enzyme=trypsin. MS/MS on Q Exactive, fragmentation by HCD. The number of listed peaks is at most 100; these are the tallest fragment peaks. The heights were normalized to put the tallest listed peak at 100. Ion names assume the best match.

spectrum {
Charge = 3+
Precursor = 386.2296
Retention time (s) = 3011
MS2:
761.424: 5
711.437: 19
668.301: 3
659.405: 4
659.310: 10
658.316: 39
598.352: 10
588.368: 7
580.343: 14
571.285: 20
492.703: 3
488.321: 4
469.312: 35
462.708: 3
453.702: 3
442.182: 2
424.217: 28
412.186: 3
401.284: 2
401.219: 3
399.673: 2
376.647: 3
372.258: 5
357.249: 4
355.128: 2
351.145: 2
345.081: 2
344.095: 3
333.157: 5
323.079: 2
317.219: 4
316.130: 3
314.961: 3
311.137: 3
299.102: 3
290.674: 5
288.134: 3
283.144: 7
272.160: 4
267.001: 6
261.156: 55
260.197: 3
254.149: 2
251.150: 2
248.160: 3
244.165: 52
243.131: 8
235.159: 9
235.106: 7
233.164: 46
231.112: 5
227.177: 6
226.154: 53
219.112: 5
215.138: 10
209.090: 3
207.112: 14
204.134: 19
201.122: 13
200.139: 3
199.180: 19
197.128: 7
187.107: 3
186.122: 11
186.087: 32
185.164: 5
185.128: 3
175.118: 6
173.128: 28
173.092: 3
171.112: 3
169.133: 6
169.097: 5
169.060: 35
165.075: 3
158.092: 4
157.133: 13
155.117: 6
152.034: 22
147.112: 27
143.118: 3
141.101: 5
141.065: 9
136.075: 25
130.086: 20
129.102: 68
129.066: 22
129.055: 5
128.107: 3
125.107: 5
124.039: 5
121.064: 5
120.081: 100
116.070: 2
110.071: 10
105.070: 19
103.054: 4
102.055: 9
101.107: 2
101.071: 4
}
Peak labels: 147.112 -> y1; 244.165 -> y2; 372.258 -> y3; 469.312 -> y4; 235.159 -> y4^2; 598.352 -> y5; 711.437 -> y6; 186.087 -> b2; 333.157 -> b3; 129.102 -> y1-18; 130.086 -> y1-17; 226.154 -> y2-18; 580.343 -> y5-18; 290.674 -> y5-18^2; 169.060 -> b2-17; 316.130 -> b3-17; 158.092 -> a2; 101.071 -> Imm-Q; 101.107 -> Imm-K; 102.055 -> Imm-E; 120.081 -> Imm-F
Best hit: GQFLIEPKPK
Probability correct: 0.99
Mods: none
Elemental formula: C55H89N13O14
Monoisotopic mass: 1155.6652 Da
Bonds covered: 8 of 9
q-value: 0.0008
Measured neutral mass: 1155.667 Da
Residues whose order the peaks leave open: G1-Q2